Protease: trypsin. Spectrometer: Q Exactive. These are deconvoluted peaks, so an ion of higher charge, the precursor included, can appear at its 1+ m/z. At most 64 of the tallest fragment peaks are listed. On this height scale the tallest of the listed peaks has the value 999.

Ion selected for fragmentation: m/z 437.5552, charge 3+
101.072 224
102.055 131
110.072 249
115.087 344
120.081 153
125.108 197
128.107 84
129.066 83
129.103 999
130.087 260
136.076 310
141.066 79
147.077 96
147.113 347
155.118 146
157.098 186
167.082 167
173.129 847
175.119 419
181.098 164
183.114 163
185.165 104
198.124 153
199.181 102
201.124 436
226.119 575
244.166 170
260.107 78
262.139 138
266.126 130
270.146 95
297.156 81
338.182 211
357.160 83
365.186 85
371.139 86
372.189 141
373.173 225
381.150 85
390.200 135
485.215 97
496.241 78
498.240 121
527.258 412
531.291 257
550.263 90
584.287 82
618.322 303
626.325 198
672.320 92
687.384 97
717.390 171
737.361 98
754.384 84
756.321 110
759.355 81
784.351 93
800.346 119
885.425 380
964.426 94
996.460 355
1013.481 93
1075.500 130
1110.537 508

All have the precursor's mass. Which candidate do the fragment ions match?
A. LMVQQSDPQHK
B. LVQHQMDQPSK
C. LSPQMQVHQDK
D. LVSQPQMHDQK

LSPQMQVHQDK, choice C.

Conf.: high
What each peak is: {"147.11": "y1", "262.14": "y2", "390.20": "y3", "527.26": "y4", "626.33": "y5", "754.38": "y6", "885.43": "y7", "1013.48": "y8", "1110.54": "y9", "201.12": "b2", "129.10": "y1-H2O", "130.09": "y1-NH3", "372.19": "y3-H2O", "373.17": "y3-NH3", "737.36": "y6-NH3", "996.46": "y8-NH3", "498.24": "y8-H2O 2+", "183.11": "b2-H2O", "173.13": "a2", "198.12": "int. PQ-CO", "226.12": "int. PQ", "260.11": "int. QM", "266.13": "int. HQ", "357.16": "int. PQM", "381.15": "int. HQD", "485.22": "int. PQMQ", "584.29": "int. PQMQV", "101.07": "immonium Q", "110.07": "immonium H"}